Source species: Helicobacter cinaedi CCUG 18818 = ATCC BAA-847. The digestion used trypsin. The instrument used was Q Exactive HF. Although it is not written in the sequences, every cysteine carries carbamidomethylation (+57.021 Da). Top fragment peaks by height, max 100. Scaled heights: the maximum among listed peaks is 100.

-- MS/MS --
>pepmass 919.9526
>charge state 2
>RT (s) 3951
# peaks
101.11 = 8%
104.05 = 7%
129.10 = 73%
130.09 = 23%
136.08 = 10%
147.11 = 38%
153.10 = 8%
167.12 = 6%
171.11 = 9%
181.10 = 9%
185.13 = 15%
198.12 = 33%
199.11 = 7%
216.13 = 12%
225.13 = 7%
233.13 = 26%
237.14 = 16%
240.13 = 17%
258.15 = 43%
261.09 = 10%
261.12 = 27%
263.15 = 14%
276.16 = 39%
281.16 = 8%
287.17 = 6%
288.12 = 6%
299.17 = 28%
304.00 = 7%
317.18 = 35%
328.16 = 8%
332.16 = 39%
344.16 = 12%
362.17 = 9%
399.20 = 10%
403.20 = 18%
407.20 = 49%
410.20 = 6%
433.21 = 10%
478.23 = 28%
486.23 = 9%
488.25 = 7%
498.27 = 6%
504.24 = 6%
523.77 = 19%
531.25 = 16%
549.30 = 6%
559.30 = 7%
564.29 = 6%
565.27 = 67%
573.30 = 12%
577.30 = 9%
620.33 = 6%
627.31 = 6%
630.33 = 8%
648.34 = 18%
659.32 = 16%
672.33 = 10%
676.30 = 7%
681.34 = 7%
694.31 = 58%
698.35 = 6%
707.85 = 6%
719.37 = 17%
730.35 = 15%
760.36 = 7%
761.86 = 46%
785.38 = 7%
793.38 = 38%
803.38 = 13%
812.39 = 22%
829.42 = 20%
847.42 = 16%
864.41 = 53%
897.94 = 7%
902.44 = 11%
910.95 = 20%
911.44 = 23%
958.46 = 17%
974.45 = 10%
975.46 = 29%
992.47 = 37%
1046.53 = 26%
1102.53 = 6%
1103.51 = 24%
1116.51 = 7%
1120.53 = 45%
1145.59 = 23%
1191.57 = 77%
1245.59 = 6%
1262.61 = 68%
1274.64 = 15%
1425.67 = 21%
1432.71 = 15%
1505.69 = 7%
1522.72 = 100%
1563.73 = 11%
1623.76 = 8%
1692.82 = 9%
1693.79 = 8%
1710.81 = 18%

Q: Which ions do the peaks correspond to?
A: [(147.11, "y(1) +K"), (276.16, "y(2) +E"), (407.20, "y(3) +M"), (478.23, "y(4) +A"), (565.27, "y(5) +S"), (694.31, "y(6) +E"), (793.38, "y(7) +V"), (864.41, "y(8) +A"), (992.47, "y(9) +Q"), (1120.53, "y(10) +Q"), (1191.57, "y(11) +A"), (1262.61, "y(12) +A"), (1425.67, "y(13) +Y"), (1522.72, "y(14) +P"), (761.86, "y(14)^2"), (1623.76, "y(15) +T"), (812.39, "y(15)^2"), (1710.81, "y(16) +S"), (216.13, "b(2) +KS"), (317.18, "b(3) +T"), (577.30, "b(5) +PY"), (648.34, "b(6) +A"), (719.37, "b(7) +A"), (488.25, "b(9)^2 +QQ"), (1046.53, "b(10) +A"), (523.77, "b(10)^2"), (1145.59, "b(11) +V"), (573.30, "b(11)^2"), (1274.64, "b(12) +E"), (681.34, "b(13)^2 +S"), (1432.71, "b(14) +A"), (129.10, "y(1)-H2O"), (130.09, "y(1)-NH3"), (258.15, "y(2)-H2O"), (676.30, "y(6)-H2O"), (1102.53, "y(10)-H2O"), (1103.51, "y(10)-NH3"), (1245.59, "y(12)-NH3"), (1505.69, "y(14)-NH3"), (803.38, "y(15)-H2O^2"), (198.12, "b(2)-H2O"), (199.11, "b(2)-NH3"), (299.17, "b(3)-H2O"), (630.33, "b(6)-H2O"), (829.42, "b(8)-H2O"), (958.46, "b(9)-NH3"), (564.29, "b(11)-H2O^2"), (672.33, "b(13)-H2O^2"), (707.85, "b(14)-H2O^2"), (101.11, "a(1)"), (549.30, "a(5)"), (910.95, "precursor-H2O^2"), (911.44, "precursor-NH3^2"), (171.11, "internal-AV"), (233.13, "internal-PY-CO"), (261.09, "internal-ME"), (261.12, "internal-PY"), (288.12, "internal-ESA"), (328.16, "internal-AQQ"), (332.16, "internal-PYA"), (344.16, "internal-TPY-H2O"), (362.17, "internal-TPY"), (399.20, "internal-AAQQ"), (403.20, "internal-PYAA"), (433.21, "internal-TPYA"), (531.25, "internal-PYAAQ"), (659.32, "internal-PYAAQQ"), (104.05, "imm M"), (136.08, "imm Y")]

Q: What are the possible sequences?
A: KSTPYAAQQAVESAMEK, probability 0.99

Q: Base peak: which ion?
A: The peak at m/z 1522.72 is the ion y(14), which here means the last 14 residues (PYAAQQAVESAMEK), charge 1+.

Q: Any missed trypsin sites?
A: Yes: after K1 (1 in all).

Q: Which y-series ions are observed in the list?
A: y1, y2, y3, y4, y5, y6, y7, y8, y9, y10, y11, y12, y13, y14, y15 and y16.

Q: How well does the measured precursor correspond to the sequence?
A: Theory gives m/z 919.9513; the error is then +1.4 ppm.